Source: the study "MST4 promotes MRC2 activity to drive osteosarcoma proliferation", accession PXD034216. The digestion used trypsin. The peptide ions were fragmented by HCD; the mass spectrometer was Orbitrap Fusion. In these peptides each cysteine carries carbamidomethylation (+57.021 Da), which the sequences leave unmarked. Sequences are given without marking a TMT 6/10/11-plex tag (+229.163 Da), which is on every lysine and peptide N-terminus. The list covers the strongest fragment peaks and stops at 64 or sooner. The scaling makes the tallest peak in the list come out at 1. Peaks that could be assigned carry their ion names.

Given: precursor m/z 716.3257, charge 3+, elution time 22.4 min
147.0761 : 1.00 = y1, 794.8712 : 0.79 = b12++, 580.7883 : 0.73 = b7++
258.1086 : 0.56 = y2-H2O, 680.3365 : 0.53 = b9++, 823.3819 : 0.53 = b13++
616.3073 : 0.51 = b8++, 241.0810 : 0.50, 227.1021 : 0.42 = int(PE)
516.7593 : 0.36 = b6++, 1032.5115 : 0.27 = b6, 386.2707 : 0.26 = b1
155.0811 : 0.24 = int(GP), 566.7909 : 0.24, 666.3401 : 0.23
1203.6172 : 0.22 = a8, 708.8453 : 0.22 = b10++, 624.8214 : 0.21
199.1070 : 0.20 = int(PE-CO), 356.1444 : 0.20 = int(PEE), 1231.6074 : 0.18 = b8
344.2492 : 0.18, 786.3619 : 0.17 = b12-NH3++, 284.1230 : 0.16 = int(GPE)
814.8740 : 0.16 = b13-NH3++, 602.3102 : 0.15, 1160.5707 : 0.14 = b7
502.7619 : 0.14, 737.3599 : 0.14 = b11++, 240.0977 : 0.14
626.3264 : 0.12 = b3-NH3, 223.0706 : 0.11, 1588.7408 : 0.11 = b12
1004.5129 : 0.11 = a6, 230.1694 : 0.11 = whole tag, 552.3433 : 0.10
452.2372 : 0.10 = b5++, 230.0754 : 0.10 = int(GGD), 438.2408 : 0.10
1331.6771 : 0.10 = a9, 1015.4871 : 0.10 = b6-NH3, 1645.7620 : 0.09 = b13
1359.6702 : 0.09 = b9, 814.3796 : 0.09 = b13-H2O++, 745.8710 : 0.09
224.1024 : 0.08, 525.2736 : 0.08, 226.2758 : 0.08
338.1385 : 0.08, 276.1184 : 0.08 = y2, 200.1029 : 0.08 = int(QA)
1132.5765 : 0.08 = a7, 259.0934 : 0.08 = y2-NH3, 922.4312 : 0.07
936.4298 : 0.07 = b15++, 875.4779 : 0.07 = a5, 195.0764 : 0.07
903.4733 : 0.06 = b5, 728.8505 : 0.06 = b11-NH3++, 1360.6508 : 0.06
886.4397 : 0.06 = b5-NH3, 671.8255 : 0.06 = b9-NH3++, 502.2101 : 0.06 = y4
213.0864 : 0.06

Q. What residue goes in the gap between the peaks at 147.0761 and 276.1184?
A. They sit 129.0423 apart, and that matches glutamate (E) (residue mass 129.0426).

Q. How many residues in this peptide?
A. A total of 17 residues.

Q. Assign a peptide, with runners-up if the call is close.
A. RPCPYEQAQGGDGPEEQ (99%)

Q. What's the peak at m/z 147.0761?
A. The signal at m/z 147.0761 corresponds to y1, namely the last residue (Q), charge 1+.